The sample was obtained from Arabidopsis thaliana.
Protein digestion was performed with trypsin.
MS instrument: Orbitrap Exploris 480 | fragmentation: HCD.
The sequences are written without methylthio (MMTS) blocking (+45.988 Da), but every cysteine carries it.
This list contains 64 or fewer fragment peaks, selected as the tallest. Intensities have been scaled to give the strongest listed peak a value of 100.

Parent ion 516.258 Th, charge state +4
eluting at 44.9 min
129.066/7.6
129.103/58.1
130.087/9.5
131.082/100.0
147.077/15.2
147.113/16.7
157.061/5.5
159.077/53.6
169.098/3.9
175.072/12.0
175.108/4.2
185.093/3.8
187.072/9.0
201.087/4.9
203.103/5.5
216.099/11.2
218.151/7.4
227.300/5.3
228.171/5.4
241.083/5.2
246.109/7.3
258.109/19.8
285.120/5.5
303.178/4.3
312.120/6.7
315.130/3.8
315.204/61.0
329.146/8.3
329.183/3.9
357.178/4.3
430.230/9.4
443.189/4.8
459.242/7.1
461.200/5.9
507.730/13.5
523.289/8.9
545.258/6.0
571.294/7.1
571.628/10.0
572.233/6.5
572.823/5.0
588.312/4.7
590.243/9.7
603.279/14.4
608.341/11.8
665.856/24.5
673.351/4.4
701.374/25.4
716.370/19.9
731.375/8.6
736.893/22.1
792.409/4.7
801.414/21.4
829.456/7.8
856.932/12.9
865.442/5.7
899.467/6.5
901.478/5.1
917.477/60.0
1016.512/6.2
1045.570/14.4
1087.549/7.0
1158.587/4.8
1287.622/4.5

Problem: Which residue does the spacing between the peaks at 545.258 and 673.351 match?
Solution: Difference 128.093, in line with lysine (K) (residue mass 128.095).

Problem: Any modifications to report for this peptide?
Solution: No, none.

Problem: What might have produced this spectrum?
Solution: SASSQEAADAVKPFKDDPAK
Reliability: secure

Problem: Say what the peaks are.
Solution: 129.103 [y1-H2O], 130.087 [y1-NH3], 131.082 [a2], 147.077 [SS-CO internal], 147.113 [y1], 157.061 [SS-H2O internal], 159.077 [b2], 169.098 [PA internal], 175.072 [SS internal], 187.072 [AD internal], 201.087 [EA internal], 216.099 [SQ internal], 218.151 [y2], 228.171 [VK internal], 246.109 [b3], 258.109 [QE internal], 315.130 [b4-H2O], 315.204 [y3], 329.146 [QEA internal], 357.178 [ADAV internal], 430.230 [y4], 443.189 [b5-H2O], 459.242 [y8++], 461.200 [b5], 523.289 [y9++], 545.258 [y5], 572.233 [b6-H2O], 572.823 [y10++], 590.243 [b6], 603.279 [PFKDD internal], 608.341 [y11++], 665.856 [y12++], 673.351 [y6], 701.374 [y13++], 736.893 [y14++], 792.409 [y15-H2O++], 801.414 [y15++], 856.932 [y16-NH3++], 865.442 [y16++], 899.467 [y8-H2O], 917.477 [y8], 1045.570 [y9]

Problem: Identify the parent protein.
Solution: G patch domain-containing protein TGH (TGH, Q8GXN9), residues 520 to 539 (not unique: other genes encoding it, 4).

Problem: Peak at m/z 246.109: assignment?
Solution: m/z 246.109 is identified as b3, representing the first 3 residues (SAS), charge 1+.